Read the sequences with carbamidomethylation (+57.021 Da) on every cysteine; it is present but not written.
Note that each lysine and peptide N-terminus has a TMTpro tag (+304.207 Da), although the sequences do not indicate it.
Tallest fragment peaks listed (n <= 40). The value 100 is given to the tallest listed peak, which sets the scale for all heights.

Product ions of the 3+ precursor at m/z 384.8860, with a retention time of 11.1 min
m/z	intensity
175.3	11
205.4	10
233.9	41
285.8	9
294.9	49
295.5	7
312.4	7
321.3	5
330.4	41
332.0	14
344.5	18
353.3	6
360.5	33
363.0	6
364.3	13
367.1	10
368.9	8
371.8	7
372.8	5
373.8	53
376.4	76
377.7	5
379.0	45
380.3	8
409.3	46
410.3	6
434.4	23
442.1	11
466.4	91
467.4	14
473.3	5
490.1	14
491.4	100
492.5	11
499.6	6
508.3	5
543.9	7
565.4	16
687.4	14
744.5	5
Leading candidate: EGPVGPHR [near certain]
Modified residues: only the fixed ones; Calculated mass: 1151.6372 Da; Error: -0.9 ppm; Explained intensity: 67%; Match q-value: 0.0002; Measured neutral mass: 1151.636 Da; Order taken from the database: none
Ion assignments: y1 at 175.3, y2 at 312.4, y3 at 409.3, y3++ at 205.4, y4 at 466.4, y4++ at 233.9, y5 at 565.4, y6++ at 332.0, y7++ at 360.5, b1 at 434.4, b2 at 491.4, b3++ at 294.9, b4 at 687.4, b4++ at 344.5, b5 at 744.5, b7++ at 490.1, b2-H2O at 473.3, p-H2O+++ at 379.0, y3 isotope at 410.3, y4 isotope at 467.4, b2 isotope at 492.5

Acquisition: The sample material stems from Homo sapiens. Sample details: material: cultured cells; health: pancreatic ductal adenocarcinoma (KRAS mutant); extract: total peptides (global proteome); multiplexed conditions: SCH772984 1 uM vs vehicle (DMSO), 1 h and 24 h; fraction: 8. Protease for the digest: trypsin. Instrument used: Orbitrap Fusion Lumos. Fragmentation used: CID. Fragment m/z values are accurate only to about 0.5.